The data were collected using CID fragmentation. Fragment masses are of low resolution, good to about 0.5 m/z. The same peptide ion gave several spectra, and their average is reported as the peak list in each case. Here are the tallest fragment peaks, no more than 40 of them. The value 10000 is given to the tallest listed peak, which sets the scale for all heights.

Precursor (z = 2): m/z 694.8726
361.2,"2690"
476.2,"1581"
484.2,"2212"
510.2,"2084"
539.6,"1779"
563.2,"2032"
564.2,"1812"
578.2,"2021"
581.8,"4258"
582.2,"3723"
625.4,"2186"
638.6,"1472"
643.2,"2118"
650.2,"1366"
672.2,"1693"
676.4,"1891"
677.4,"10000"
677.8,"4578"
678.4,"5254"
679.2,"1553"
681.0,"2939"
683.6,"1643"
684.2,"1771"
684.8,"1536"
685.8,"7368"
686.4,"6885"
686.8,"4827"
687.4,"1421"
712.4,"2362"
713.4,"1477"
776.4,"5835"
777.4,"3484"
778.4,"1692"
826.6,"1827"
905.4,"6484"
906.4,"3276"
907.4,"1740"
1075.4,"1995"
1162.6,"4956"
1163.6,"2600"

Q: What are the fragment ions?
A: 677.4 -> y6, 685.8 -> precursor-H2O++, 905.4 -> y8, 776.4 -> y7, 1162.6 -> y11, 581.8 -> y11++, 777.4 -> y7 iso1, 906.4 -> y8 iso1, 361.2 -> y3, 1163.6 -> y11 iso1, 712.4 -> b7, 484.2 -> b5, 563.2 -> y5, 1075.4 -> y10, 826.6 -> b8, 476.2 -> y4, 638.6 -> y12++

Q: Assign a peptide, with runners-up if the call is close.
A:
1) IISGLEVNSDSVR, 99%

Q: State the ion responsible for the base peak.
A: Assignment for m/z 677.4: y6, i.e. the last 6 residues (NSDSVR), charge 1+.

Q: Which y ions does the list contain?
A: y3, y4, y5, y6, y7, y8, y10, y11 and y12.

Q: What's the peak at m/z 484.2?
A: At m/z 484.2 the ion is b5, which denotes the first 5 residues (IISGL), charge 1+.